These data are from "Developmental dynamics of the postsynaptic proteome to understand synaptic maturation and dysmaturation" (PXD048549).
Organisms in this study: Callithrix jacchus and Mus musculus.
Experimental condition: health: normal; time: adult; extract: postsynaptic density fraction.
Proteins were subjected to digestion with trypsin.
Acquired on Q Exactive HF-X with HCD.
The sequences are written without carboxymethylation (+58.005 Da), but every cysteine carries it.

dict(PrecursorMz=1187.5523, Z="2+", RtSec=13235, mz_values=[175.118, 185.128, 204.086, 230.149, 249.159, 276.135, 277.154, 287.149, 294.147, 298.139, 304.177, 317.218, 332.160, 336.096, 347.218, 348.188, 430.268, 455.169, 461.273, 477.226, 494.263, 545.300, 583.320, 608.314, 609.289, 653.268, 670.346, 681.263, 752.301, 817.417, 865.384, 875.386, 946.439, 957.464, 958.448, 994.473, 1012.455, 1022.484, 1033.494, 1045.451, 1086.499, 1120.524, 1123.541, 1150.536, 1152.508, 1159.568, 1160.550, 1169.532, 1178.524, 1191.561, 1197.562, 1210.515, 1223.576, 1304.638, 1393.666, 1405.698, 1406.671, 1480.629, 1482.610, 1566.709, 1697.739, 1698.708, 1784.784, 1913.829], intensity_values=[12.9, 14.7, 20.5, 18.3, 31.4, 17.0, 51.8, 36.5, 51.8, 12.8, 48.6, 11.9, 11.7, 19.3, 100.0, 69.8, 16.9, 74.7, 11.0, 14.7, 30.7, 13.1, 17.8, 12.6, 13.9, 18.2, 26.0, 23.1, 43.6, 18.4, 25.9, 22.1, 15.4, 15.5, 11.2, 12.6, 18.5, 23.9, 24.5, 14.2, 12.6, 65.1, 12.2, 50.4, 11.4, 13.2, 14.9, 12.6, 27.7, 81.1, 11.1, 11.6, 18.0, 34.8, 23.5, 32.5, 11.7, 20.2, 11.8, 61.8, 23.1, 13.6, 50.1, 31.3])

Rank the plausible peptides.
YLALESMCTLASSEFSHEAVK (prob. 99%)

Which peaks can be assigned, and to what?
y11 1191.56, b3 348.19, y10 1120.52, y14 1566.71, b2 277.15, y16 1784.78, y12 1304.64, y13 1405.70, a2 249.16, y17 1913.83, prec-H2O^2+ 1178.52, y6 670.35, y9 1033.49, y15 1697.74, y7 817.42, y5 583.32, y3 317.22, b4 461.27